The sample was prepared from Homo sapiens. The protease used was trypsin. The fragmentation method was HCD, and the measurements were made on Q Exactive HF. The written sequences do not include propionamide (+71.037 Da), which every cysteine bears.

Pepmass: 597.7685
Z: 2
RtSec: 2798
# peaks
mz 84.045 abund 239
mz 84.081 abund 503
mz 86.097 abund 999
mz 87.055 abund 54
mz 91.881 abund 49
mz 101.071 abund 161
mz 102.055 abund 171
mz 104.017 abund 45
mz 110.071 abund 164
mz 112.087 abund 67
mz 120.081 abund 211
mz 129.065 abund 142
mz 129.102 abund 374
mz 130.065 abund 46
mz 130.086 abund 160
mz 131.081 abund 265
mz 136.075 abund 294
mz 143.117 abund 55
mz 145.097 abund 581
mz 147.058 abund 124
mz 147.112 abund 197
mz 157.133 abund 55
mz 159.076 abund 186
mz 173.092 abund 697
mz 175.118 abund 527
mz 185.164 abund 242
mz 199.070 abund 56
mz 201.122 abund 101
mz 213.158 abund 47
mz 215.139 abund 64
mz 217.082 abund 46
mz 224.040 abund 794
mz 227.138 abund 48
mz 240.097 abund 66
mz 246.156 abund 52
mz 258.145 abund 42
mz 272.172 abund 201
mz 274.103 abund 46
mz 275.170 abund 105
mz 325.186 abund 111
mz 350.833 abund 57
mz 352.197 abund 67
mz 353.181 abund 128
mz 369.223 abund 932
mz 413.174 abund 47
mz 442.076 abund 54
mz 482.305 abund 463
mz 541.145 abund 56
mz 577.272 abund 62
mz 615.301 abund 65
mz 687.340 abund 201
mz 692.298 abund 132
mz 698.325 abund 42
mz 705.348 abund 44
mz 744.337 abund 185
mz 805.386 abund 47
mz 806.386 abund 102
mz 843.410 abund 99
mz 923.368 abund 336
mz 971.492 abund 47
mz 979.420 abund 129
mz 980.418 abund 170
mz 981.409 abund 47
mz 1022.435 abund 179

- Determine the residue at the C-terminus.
  Arginine, i.e. R.

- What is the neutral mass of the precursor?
  Mass (neutral) 1193.522 Da, computed as (m/z − 1.00728) × 2.

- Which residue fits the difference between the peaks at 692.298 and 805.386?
  The separation is 113.088, consistent with leucine or isoleucine (L/I) at residue mass 113.084.

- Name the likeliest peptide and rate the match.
  1. TNCLDCLDR: high

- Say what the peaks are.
  175.12 (y1) | 577.27 (y4) | 692.30 (y5) | 805.39 (y6) | 979.42 (y7) | 199.07 (b2-17) | 86.10 (imm L/I) | 87.06 (imm N) | 112.09 (imm R-17)